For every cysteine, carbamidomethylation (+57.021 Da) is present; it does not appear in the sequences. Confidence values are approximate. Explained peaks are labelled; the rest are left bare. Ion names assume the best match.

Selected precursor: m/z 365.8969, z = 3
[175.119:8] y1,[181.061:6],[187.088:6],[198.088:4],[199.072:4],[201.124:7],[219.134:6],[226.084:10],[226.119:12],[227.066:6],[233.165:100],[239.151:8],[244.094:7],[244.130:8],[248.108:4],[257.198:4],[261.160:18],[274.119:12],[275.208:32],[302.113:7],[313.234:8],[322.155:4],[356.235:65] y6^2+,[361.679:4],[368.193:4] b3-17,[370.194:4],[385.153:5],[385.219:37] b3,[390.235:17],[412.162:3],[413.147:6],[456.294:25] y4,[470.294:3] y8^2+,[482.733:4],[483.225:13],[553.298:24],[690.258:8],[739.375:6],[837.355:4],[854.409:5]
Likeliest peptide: RLDVRPLAR
ID confidence: 99%
Mods: none
Precursor mass error: +1.5 ppm
Explained intensity: 27%
Neutral mass: 1094.669 Da
Residues whose order the peaks leave open: L2-D3, V4-R5, P6-A8
Probably mixed in: IQDWYDKK [z=3] - 275.208: y2, 390.235: y3, 553.298: y4, 739.375: y5, 854.409: y6

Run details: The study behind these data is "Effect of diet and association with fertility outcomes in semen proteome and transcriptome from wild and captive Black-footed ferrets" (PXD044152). Species sampled: Mustela nigripes. The sample: material: semen (pooled by diet group); method: C18 nanoLC 60 min, Orbitrap Exploris 480, data-dependent acquisition. Peptides were produced with trypsin as the protease.